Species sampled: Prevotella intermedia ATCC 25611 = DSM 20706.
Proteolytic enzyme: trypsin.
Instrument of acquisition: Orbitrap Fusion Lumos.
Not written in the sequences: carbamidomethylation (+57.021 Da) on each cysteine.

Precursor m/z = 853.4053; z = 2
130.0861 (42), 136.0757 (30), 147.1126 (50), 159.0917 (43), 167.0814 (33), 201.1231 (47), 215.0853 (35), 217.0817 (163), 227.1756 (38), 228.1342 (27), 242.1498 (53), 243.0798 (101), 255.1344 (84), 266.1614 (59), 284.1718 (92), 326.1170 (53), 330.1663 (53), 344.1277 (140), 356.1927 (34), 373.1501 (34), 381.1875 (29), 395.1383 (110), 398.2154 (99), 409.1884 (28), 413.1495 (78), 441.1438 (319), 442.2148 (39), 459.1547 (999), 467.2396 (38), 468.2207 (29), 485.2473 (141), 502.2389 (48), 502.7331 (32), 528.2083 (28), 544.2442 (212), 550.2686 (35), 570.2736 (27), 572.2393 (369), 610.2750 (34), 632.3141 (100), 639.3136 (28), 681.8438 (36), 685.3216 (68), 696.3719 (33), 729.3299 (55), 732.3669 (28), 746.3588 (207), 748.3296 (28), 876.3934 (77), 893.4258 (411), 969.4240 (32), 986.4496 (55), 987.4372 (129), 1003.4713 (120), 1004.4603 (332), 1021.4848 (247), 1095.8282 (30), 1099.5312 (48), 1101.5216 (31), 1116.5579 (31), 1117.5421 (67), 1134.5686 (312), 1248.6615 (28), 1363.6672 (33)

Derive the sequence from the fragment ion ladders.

Precursor: m/z 853.4053; charge: 2+; neutral mass: 1704.796 Da.

Beginning at water plus a proton (19.018), read the y ions from the C-terminus:
y1 147.1126: +128.0948 = K
y2 284.1718: +137.0592 = H
y3 398.2154: +114.0436 = N
y4 485.2473: +87.0319 = S
y5 632.3141: +147.0668 = F
y6 746.3588: +114.0447 = N
y7 893.4258: +147.0670 = F
y8 1021.4848: +128.0590 = Q
y9 1134.5686: +113.0838 = L/I
Step from the last y ion to MH+: 571.23 = a stretch that the mass alone does not identify

The b ions, taken from the N-terminus, build up from a proton (1.007):
b 243.0798: +242.0725 = a stretch that the mass alone does not identify
b 344.1277: +101.0479 = T
b 459.1547: +115.0270 = D
b 572.2393: +113.0846 = L/I
b 685.3216: +113.0823 = L/I

From these steps alone: {242.0725}TDLLQFNFSNHK. Read L as L or I.

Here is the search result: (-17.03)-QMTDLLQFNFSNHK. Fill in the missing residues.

- (-17.03)-QM: calculated 242.073, observed 242.0725
The whole peptide comes to 1704.793 Da, against 1704.796 measured.

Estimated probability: 99%
Fragment annotation:
y1	147.1126
y2	284.1718
y3	398.2154
y4	485.2473
y5	632.3141
y6	746.3588
y7	893.4258
y8	1021.4848
y9	1134.5686
y11++	681.8438
y12++	732.3669
b2	243.0798
b3	344.1277
b4	459.1547
b5	572.2393
b6	685.3216
y1-NH3	130.0861
y2-H2O	266.1614
y3-NH3	381.1875
y4-H2O	467.2396
y4-NH3	468.2207
y6-NH3	729.3299
y7-NH3	876.3934
y8-H2O	1003.4713
y8-NH3	1004.4603
y8-H2O++	502.2389
y8-NH3++	502.7331
y9-H2O	1116.5579
y9-NH3	1117.5421
b3-H2O	326.1170
b4-H2O	441.1438
a2	215.0853
a5	544.2442
int TD	217.0817
int LL	227.1756
int LQ	242.1498
int TDL	330.1663
int FNF	409.1884